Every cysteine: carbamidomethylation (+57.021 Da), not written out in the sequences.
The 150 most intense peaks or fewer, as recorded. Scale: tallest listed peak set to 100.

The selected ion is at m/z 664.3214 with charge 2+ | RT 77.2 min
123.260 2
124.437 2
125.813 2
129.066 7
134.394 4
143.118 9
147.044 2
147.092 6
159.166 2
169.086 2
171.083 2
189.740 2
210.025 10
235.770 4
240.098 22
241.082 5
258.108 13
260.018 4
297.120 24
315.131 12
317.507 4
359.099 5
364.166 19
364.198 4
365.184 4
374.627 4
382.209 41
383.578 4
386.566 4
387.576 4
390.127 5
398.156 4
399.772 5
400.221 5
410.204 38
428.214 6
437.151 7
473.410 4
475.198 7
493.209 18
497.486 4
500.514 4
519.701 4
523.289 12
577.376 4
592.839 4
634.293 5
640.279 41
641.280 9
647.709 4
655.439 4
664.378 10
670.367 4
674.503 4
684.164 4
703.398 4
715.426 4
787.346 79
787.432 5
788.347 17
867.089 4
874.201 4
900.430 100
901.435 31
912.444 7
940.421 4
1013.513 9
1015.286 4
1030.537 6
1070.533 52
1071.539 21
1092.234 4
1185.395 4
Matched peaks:
  900.43 y7
  787.35 y6
  1070.53 y9
  640.28 y5
  410.20 b4-H2O
  901.44 y7+i
  297.12 b3-H2O
  240.10 b2-H2O
  1071.54 y9+i
  364.17 y3
  493.21 y4
  788.35 y6+i
  258.11 b2
  523.29 b5-H2O
  315.13 b3
  1013.51 y8
  641.28 y5+i
  437.15 int. FEC
  475.20 y4-H2O
  428.21 b4
  241.08 b2-NH3
  400.22 a4
Peptide call: EQGILFFECGK
Conf.: 99%
PTMs: only the fixed ones
Mass error: +0.3 ppm
Share of listed intensity explained: 68%
Bond coverage: 7 of 10
Observed mass: 1326.628 Da

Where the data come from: organism=Dehalococcoides mccartyi CBDB1. Digestion was done with trypsin.